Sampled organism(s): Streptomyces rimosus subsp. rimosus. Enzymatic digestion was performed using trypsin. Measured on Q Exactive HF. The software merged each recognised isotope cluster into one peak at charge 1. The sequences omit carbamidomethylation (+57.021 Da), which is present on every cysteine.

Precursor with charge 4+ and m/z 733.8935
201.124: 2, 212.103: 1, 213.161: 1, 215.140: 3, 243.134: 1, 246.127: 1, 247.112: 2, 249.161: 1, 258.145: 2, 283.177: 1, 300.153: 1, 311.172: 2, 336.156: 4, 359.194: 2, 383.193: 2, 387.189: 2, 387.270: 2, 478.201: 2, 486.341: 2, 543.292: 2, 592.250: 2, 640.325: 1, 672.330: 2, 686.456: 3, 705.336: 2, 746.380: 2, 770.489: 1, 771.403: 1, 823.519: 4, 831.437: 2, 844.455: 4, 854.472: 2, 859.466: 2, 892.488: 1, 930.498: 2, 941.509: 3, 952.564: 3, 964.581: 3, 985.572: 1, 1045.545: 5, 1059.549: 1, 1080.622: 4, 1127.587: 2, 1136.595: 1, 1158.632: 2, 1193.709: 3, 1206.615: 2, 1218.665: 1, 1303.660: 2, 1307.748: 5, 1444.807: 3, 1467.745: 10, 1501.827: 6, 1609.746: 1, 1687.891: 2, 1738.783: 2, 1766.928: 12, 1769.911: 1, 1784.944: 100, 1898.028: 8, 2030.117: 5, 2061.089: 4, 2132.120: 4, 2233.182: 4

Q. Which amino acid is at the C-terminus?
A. R, arginine.

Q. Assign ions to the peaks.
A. 387.270 is y3 +LVR | 486.341 is y4 +V | 686.456 is y6 +SI | 823.519 is y7 +H | 952.564 is y8 +E | 1080.622 is y9 +Q | 1193.709 is y10 +L | 1307.748 is y11 +N | 1444.807 is y12 +H | 1501.827 is y13 +G | 1687.891 is y15 +GE | 844.455 is y15^2 | 1784.944 is y16 +P | 1898.028 is y17 +I | 2061.089 is y18 +Y | 2132.120 is y19 +A | 2233.182 is y20 +T | 215.140 is b2 +LT | 359.194 is b4 +SG | 1766.928 is y16-H2O | 854.472 is b9-H2O | 201.124 is int(VT) | 213.161 is int(IV) | 243.134 is int(IE) | 258.145 is int(SGI) | 336.156 is int(TAY) | 387.189 is int(SGIE) | 592.250 is int(PGEGHN)

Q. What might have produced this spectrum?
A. LTSGIEVTAYIPGEGHNLQEHSIVLVR
Confidence: 99%
Other possibilities: none